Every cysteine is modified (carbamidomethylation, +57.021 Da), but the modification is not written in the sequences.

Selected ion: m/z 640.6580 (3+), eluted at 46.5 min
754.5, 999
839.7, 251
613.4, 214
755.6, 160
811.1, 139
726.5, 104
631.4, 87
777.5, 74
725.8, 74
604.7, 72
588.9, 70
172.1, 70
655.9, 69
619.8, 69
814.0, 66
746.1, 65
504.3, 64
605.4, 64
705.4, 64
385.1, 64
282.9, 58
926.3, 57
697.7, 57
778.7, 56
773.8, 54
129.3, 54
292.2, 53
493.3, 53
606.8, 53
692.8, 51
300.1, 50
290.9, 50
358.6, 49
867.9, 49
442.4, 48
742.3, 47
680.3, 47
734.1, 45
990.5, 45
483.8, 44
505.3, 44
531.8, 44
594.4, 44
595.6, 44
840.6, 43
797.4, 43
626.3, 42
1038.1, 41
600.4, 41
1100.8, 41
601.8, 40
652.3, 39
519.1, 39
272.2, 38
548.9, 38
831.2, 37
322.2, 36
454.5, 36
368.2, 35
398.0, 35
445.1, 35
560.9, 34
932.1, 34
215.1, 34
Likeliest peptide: GGGAGIGGGGFRGGGAGLAGGGFR
Reliability: 0.90
Calculated monoisotopic mass: 1918.9510 Da; Error: +0.6 ppm; Backbone bonds with an ion: 7 of 23; Protein match: Lectin-like protein BA14k (KEC54_17715, A0AAX3WA02); Species: Methylorubrum extorquens; Observed mass: 1918.952 Da; Residues whose order the peaks leave open: G7-A19, F23-R24
Annotated peaks: 172.1 [b3] | 300.1 [b5] | 322.2 [y2] | 493.3 [y5] | 613.4 [b17-H2O++ or a10] | 631.4 [y14-H2O++] | 754.5 [y18++] | 811.1 [y19++] | 839.7 [y20++] | 932.1 [y23++]

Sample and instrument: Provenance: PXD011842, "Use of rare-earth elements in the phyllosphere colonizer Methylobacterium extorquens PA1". Organism(s): Methylorubrum extorquens PA1. Sample details: strain: PA1; material: bacterial cells; setting: in planta (Arabidopsis thaliana phyllosphere). Proteins were proteolysed with trypsin. These are HCD spectra acquired on Orbitrap Fusion. Fragment tolerance: 0.5 m/z.